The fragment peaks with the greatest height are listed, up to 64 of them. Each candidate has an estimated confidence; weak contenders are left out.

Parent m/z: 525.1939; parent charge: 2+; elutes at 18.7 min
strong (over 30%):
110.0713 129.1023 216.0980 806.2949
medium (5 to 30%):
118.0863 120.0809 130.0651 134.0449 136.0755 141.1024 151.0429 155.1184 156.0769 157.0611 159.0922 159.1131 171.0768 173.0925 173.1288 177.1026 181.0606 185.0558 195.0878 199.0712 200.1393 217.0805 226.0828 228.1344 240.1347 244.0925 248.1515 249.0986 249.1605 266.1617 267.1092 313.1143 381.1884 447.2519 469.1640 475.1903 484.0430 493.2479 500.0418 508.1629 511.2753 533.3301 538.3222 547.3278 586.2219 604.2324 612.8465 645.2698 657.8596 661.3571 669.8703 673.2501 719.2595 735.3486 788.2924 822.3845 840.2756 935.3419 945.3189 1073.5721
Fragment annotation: imm(H) 110.0713; imm(F) 120.0809; y1 134.0449; a2 216.0980; b2-H2O 226.0828; b2 244.0925; b3-H2O 313.1143; internal SDEH 469.1640; y4 475.1903; y5-H2O 586.2219; y5 604.2324; y6 719.2595; y7-H2O 788.2924; y7 806.2949; y8 935.3419
Leading candidate: NESDEHGFD
Chance of being right: 99%
Competing matches: none in contention
Chemical formula: C42H56N12O20
Backbone bonds with an ion: 6 of 8
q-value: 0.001
Protein: Thioredoxin-like protein 1 (TXNL1, O43396)
Position in protein: 139-147
Precursor neutral mass: 1048.373 Da

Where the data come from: The study's record names Escherichia coli and Homo sapiens. Recorded for this sample: strain: A549; material: cells. Digestion: none; peptides measured without protease treatment. Instrument used: Orbitrap Exploris 480. Fragmentation used: HCD.